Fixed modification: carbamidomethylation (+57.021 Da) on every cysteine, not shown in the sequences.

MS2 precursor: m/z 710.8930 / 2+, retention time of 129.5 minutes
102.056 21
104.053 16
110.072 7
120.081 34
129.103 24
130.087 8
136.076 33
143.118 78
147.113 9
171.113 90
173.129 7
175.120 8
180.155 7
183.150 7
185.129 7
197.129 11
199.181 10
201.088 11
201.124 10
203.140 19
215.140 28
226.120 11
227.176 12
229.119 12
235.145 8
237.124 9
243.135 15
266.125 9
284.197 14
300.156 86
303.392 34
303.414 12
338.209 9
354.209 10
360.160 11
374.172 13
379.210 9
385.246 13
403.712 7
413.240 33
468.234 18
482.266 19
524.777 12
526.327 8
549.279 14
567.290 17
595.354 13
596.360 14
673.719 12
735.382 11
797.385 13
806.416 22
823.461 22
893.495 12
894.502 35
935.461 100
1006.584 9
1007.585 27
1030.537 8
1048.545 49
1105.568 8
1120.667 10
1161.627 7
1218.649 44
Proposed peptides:
* GAHLSTPAAELLGIA: 0.99
Modifications: none
Monoisotopic mass: 1419.7722 Da
Mass error: -0.5 ppm
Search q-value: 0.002
Source protein: Small ribosomal subunit protein bS16m (mRpS16, Q9V6Y3)
Species: Drosophila melanogaster
Observed mass: 1419.771 Da
Cleavage: one end was not made by the enzyme
Assigned peaks: imm E (102.056); imm H (110.072); y2-H2O (185.129); y2 (203.140); b3 (266.125); internal LLG (284.197); b4 (379.210); b9^2 (403.712); internal ELLG (413.240); b10^2 (468.234); b11^2 (524.777); b6-H2O (549.279); b6 (567.290); b8 (735.382); b9 (806.416); b10 (935.461); b11-H2O (1030.537); b11 (1048.545); b12 (1161.627); b13 (1218.649)

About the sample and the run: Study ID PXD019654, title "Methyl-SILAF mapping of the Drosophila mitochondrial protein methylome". The sample analysed here came from Drosophila melanogaster. The study maps mitochondrial protein methylation in Drosophila larvae using stable isotope labelling of amino acids in flies (methyl-SILAF) on holidic food. These runs appear to test whether folate species contribute methyl groups to proteins: larvae were fed heavy-labelled serine and total lysates were compared with a background run. The digest was prepared with trypsin. Fragmentation mode: HCD.